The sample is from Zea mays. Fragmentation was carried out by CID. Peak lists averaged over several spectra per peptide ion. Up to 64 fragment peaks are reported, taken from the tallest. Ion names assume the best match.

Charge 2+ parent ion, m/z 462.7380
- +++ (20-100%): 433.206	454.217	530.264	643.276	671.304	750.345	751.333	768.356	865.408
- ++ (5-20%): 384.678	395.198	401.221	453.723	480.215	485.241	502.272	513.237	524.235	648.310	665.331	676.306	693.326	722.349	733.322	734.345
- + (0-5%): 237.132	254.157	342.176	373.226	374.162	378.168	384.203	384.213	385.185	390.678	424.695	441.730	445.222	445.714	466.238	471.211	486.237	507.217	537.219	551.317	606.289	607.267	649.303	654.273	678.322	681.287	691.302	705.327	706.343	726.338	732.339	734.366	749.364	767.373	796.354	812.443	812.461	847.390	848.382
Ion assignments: y3 +YGR 395.198, y4 +E 524.235, y5 +F 671.304, y6 +P 768.356, y6²⁺ 384.678, b2 +RP 254.157, b3 +F 401.221, b4 +E 530.264, b5 +Y 693.326, b6 +G 750.345, y3-NH3 378.168, y4-NH3 507.217, y5-NH3 654.273, y6-NH3 751.333, b2-NH3 237.132, b4-NH3 513.237, b6-H2O 732.339, b6-NH3 733.322, a3 373.226, a4 502.272, a5 665.331, a6 722.349, precursor-H2O²⁺ 453.723, precursor-NH3²⁺ 454.217, internal PFE 374.162, internal PFEY 537.219, y6²⁺+i 385.185
Assignment: RPFEYGR
Certainty: very strong, 99%
Could also be: none close
Mods: none
Chemical formula: C42H61N13O11
Calculated mass: 923.4613 Da
Matched intensity: 69%
Cleavages seen: 6 of 6
Residues the ladder does not order: none